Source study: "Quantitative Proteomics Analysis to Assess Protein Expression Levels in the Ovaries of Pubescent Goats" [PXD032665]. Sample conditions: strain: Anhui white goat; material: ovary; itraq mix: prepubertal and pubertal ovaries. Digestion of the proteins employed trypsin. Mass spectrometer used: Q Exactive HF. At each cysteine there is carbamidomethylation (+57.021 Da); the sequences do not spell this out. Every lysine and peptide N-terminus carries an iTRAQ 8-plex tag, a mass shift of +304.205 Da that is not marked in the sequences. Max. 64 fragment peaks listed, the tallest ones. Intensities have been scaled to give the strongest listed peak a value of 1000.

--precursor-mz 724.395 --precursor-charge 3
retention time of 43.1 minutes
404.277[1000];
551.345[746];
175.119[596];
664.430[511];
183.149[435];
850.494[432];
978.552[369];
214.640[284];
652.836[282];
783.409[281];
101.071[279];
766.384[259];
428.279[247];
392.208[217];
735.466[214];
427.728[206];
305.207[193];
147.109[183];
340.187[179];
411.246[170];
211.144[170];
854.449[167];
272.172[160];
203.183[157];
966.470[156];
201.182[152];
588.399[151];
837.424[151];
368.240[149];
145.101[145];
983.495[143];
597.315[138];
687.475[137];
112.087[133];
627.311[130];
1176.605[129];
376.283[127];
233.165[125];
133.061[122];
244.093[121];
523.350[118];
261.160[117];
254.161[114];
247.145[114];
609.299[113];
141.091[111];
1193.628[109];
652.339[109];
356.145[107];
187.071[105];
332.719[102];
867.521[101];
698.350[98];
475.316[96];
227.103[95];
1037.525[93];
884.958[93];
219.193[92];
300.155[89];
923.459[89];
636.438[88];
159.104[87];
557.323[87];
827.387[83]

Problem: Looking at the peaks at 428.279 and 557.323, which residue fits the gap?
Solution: Gap 129.044: glutamate (E), residue mass 129.043.

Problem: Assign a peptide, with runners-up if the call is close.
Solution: VFLADQPIEAPEEPRR 99%

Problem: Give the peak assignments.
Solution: 175.12: y1 +R, 428.28: y3 +PR, 214.64: y3 2+, 557.32: y4 +E, 783.41: y6 +PE, 392.21: y6 2+, 854.45: y7 +A, 427.73: y7 2+, 983.50: y8 +E, 1193.63: y10 +PI, 597.32: y10 2+, 404.28: b1 +V, 551.35: b2 +F, 664.43: b3 +L, 735.47: b4 +A, 850.49: b5 +D, 978.55: b6 +Q, 411.25: y3-NH3, 766.38: y6-NH3, 837.42: y7-NH3, 966.47: y8-NH3, 1176.61: y10-NH3, 652.34: y11-H2O 2+, 652.84: y11-NH3 2+, 376.28: a1, 523.35: a2, 636.44: a3, 183.15: int. PI-CO, 187.07: int. AD, 211.14: int. PI, 227.10: int. PE, 233.17: int. FL-CO, 244.09: int. DQ, 254.16: int. PR, 261.16: int. FL, 300.16: int. LAD, 340.19: int. PIE, 356.15: int. PEE, 609.30: int. PEEPR, 101.07: Imm-Q, 112.09: Imm-R-NH3

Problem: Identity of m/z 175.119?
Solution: The peak at m/z 175.119 is the ion y1, which here means the last residue (R), charge 1+.

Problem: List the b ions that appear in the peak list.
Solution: b1, b2, b3, b4, b5 and b6.